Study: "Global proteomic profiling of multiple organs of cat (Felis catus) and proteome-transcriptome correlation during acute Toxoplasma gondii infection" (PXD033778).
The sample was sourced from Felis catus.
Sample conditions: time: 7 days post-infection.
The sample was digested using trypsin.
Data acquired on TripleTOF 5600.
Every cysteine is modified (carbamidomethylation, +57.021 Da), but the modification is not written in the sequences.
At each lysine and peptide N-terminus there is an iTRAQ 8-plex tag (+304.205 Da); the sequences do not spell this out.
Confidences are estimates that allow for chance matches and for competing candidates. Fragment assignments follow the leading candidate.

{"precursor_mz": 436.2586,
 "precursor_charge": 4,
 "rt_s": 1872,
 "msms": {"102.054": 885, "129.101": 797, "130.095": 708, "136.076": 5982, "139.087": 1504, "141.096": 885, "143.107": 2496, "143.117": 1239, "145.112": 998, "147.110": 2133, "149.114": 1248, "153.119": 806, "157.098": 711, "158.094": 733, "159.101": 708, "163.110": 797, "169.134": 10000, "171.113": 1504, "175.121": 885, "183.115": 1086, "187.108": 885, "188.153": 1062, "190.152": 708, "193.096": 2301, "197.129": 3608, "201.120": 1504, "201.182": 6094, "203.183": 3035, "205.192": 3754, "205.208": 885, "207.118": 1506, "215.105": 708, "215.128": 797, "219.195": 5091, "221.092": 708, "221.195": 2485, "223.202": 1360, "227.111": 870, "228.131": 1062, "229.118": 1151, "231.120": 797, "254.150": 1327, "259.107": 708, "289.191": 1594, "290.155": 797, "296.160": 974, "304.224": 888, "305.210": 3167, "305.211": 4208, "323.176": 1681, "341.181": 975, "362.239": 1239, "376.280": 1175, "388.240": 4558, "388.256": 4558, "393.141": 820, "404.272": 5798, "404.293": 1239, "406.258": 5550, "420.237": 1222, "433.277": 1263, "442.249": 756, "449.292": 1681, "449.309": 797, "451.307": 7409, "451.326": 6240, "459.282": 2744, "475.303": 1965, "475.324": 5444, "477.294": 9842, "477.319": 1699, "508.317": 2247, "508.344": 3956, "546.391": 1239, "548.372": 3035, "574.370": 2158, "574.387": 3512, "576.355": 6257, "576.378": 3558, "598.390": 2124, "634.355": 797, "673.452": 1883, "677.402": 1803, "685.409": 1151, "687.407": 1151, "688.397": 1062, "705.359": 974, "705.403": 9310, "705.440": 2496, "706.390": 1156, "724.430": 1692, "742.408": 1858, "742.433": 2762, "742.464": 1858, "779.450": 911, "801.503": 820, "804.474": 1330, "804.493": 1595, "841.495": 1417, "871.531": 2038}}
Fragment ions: 451.326 = y1+ +K, 598.390 = y2+ +F, 685.409 = y3+ +S, 742.433 = y4+ +G, 841.495 = y5+ +V, 406.258 = b1+ +T, 477.294 = b2+ +A, 576.355 = b3+ +V, 705.403 = b4+ +E, 804.474 = b5+ +V, 724.430 = y4-H2O+, 459.282 = b2-H2O+, 687.407 = b4-H2O+, 449.309 = a2+, 548.372 = a3+, 254.150 = internal-PVG, 341.181 = internal-PVGS, 102.054 = Imm-E, 305.210 = tag ion
Rank 1: TAVEVPVGSFK
ID confidence: 0.99
Also possible: nothing close
Modifications: only the fixed ones
Formula: C66[13C]14H132N18[15N]2O22
Monoisotopic mass: 1741.0235 Da
Explained intensity: 27%
Bond coverage: 10 of 10
Protein: Plectin (PYGM, A0ABI7VTX6)
Taxon: Felis catus
Observed mass: 1741.005 Da
Order taken from the database: none